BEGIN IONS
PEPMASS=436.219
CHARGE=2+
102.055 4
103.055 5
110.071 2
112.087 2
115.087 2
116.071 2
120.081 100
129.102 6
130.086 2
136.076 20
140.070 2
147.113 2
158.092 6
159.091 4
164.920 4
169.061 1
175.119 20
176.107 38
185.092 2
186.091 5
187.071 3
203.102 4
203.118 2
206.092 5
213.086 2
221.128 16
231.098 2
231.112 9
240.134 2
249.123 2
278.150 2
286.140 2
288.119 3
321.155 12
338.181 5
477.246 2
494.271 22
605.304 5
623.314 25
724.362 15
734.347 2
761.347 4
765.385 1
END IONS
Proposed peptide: FTEGVYR
Reliability: almost certain
Not ruled out: -
Modifications: none
Elemental formula: C40H58N10O12
Calculated mass: 870.4236 Da
Explained intensity: 75%
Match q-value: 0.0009
Protein match: Transthyretin (Ttr, P02767)
Protein's organism: Rattus norvegicus
Stretches of unproven order: G4-V5
Annotation:
102.055	imm E
112.087	imm R-NH3
120.081	imm F
136.076	imm Y
158.092	y1-NH3
169.061	internal EG-H2O
175.119	y1
187.071	internal EG
203.102	internal TE-CO
213.086	internal TE-H2O
221.128	a2
231.098	internal TE
231.112	b2-H2O
249.123	b2
286.140	internal EGV
288.119	internal TEG
321.155	y2-NH3
338.181	y2
477.246	y4-NH3
494.271	y4
605.304	y5-H2O
623.314	y5
724.362	y6

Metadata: Sample organism: Rattus norvegicus. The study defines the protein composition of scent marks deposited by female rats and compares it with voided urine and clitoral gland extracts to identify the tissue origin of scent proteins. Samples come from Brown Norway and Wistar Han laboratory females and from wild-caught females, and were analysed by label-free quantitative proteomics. Experimental condition: method: nanoLC-MS/MS, data-dependent acquisition, label-free. Enzyme: trypsin.